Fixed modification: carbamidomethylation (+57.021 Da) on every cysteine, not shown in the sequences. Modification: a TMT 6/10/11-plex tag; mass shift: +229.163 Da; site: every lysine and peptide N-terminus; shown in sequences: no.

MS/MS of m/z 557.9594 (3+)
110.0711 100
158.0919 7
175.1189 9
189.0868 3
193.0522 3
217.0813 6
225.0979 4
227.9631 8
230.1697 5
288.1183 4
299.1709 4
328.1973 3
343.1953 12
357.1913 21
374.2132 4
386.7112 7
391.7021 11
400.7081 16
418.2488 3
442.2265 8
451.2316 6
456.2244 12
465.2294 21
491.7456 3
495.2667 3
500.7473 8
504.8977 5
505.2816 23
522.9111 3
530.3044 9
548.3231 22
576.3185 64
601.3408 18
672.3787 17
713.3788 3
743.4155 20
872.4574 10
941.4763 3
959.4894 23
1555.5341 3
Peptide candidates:
1. STSAHSEAAAGVAGAR	very strong
PTMs: only the fixed ones; Calculated monoisotopic mass: 1670.8539 Da; Matched intensity: 88%; From protein: 3',5'-cyclic-AMP phosphodiesterase (dnc, P12252); Location: 241-256; Measured neutral mass: 1670.856 Da
Ion assignments:
immonium H	110.0711
y1-17	158.0919
y1	175.1189
internal-TS	189.0868
internal-SE	217.0813
internal-HS	225.0979
intact tag	230.1697
internal-SEA	288.1183
internal-AAGV	299.1709
b5^2	357.1913
y4	374.2132
b6-18^2	391.7021
b6^2	400.7081
b2	418.2488
b7-18^2	456.2244
b7^2	465.2294
b8-18^2	491.7456
b8^2	500.7473
b3	505.2816
y6	530.3044
a4	548.3231
b4	576.3185
y7	601.3408
y8	672.3787
b5	713.3788
y9	743.4155
y10	872.4574
y11-18	941.4763
y11	959.4894

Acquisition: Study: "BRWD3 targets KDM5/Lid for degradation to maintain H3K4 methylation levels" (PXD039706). Sample species: Drosophila melanogaster. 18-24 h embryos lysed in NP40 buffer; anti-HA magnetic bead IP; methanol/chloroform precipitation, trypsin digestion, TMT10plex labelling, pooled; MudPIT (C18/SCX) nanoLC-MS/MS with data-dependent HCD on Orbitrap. Peptides were produced with trypsin as the protease. Fragment spectra were generated by HCD and measured on Orbitrap Fusion.